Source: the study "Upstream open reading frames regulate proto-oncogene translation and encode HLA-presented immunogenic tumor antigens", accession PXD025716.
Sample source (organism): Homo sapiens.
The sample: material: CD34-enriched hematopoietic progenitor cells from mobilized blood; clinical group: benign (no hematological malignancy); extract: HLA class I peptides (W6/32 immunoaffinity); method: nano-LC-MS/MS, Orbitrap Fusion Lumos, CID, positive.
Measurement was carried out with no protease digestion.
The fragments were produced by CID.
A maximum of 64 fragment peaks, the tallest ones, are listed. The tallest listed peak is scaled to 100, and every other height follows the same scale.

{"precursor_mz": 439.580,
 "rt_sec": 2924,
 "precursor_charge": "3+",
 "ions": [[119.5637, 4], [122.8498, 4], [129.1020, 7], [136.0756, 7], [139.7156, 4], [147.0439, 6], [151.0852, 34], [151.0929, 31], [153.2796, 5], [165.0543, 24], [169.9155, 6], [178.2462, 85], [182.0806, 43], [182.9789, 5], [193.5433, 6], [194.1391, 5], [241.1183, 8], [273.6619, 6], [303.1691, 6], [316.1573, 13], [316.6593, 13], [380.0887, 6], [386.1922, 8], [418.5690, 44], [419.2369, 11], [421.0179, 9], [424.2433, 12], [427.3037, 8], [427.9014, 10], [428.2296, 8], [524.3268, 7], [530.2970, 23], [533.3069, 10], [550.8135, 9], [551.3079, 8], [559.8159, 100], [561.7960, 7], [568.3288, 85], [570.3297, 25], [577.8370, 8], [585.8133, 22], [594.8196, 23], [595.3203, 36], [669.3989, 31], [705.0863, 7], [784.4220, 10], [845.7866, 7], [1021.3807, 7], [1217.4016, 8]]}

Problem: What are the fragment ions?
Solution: 136.0756 (Imm-Y); 182.0806 (y1); 241.1183 (b2-NH3); 316.1573 (b5-NH3++); 530.2970 (y8++); 533.3069 (b4); 559.8159 (b9-NH3++); 568.3288 (b9++); 570.3297 (y4); 585.8133 (y9-H2O++); 594.8196 (y9++); 669.3989 (y5); 784.4220 (y6)

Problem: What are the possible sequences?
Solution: KEFKDVKLFY (99%)